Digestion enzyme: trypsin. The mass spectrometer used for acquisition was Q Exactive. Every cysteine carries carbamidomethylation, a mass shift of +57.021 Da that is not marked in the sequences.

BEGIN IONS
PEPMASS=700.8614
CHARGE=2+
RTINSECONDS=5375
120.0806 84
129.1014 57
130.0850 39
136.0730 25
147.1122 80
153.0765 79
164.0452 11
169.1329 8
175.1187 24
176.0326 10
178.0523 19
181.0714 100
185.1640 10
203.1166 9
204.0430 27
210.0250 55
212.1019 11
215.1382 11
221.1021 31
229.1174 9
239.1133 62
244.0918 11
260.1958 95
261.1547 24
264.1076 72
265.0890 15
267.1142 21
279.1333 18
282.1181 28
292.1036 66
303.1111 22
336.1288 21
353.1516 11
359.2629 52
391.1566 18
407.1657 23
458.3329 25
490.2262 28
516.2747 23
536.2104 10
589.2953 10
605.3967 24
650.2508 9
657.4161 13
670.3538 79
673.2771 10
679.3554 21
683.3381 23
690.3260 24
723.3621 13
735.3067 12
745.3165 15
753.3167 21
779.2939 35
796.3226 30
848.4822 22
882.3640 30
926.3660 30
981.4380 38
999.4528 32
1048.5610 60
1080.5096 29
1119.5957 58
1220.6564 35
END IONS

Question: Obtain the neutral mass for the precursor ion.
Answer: It comes to 1399.708 Da, via (m/z − 1.00728) × 2.

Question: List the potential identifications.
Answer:
  [Carbamyl]-HTAAENEFVVLK, high

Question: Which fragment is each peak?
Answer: b1+ at 181.0714, y2+ at 260.1958, immonium F at 120.0806, y1+ at 147.1122, a1+ at 153.0765, b2-H2O+ at 264.1076, y9+ at 1048.5610, y10+ at 1119.5957, y1-H2O+ at 129.1014, y3+ at 359.2629, y1-NH3+ at 130.0850, y11+ at 1220.6564, b7-NH3+ at 779.2939, b7+ at 796.3226, b8-NH3+ at 926.3660, b2+ at 282.1181, int NEFV at 490.2262, y4+ at 458.3329, y5+ at 605.3967, y9-NH3++ at 516.2747, y7+ at 848.4822, int NEF at 391.1566, b3+ at 353.1516, int EN at 244.0918, b6-NH3+ at 650.2508

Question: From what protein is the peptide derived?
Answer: Keratin, type II cytoskeletal 79 (KRT79, Q5XKE5), residues 241 to 252.

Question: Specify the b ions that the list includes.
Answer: b1, b2, b3 and b7.

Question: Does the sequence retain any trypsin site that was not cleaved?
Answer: Missed cleavages: none.